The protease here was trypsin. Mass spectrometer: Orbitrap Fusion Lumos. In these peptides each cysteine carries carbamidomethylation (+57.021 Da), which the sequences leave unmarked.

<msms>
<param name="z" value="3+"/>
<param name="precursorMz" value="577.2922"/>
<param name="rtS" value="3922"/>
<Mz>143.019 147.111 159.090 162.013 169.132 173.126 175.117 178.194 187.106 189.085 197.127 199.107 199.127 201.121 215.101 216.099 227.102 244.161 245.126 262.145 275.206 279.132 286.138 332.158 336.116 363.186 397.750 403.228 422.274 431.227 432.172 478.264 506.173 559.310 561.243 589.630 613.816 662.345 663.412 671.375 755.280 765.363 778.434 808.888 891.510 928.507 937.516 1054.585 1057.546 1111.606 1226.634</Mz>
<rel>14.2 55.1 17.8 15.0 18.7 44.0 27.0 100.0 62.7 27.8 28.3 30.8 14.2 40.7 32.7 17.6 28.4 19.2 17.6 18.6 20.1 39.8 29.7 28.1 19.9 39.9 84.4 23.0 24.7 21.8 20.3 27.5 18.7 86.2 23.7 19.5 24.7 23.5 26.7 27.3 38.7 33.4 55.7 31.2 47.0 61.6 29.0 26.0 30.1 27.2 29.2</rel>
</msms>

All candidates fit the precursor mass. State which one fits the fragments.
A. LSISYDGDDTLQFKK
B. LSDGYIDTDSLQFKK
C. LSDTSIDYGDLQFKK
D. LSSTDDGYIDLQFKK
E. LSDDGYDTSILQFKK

D, peptide LSSTDDGYIDLQFKK. b and y ions matched in the spectrum: 7 for A, 7 for B, 10 for C, 12 for D and 7 for E.

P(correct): 0.99
Explained peaks:
778.434 → y6
147.111 → y1
891.510 → y7
173.126 → a2
201.121 → b2
765.363 → y13^2
808.888 → y14^2
1226.634 → y10
1111.606 → y9
663.412 → y5
1054.585 → y8
613.816 → y10^2
422.274 → y3
275.206 → y2
336.116 → int DGY